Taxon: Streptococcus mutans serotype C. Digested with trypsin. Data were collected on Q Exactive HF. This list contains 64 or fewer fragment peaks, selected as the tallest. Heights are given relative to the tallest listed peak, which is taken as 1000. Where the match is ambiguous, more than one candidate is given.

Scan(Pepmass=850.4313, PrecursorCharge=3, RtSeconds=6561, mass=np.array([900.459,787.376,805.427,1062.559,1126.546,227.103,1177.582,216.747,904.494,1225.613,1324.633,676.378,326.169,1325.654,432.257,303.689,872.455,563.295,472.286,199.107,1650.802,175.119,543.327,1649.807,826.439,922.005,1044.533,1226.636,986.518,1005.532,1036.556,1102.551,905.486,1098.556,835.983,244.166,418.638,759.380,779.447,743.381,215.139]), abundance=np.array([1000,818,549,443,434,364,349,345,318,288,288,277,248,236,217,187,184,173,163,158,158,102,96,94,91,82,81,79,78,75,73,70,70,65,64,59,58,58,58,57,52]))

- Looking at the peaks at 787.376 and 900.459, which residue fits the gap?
  Delta = 113.083; match: leucine or isoleucine (L/I) (residue mass 113.084).

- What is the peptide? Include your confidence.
  #1 RIMEQEIPEVFDGTVEIMSVAR (confident, 99%)

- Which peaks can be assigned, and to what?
  y1 at 175.12; PE-CO internal at 199.11; PE internal at 227.10; PEV internal at 326.17; y4 at 432.26; y5 at 563.30; y6 at 676.38; a6 at 759.38; b6 at 787.38; y7 at 805.43; b7 at 900.46; y8 at 904.49; y9 at 1005.53; y10-H2O at 1044.53; y10 at 1062.56; a9 at 1098.56; b9 at 1126.55; y11 at 1177.58; b10 at 1225.61; y12 at 1324.63; y15 at 1649.81; y15 iso1 at 1650.80

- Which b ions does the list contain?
  b6, b7, b9 and b10.

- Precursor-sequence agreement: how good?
  Computed m/z 850.4295, giving +2.2 ppm error.

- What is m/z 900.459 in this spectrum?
  That peak, m/z 900.459, is b7: the first 7 residues (RIMEQEI), charge 1+.

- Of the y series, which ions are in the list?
  y1, y4, y5, y6, y7, y8, y9, y10, y11, y12 and y15.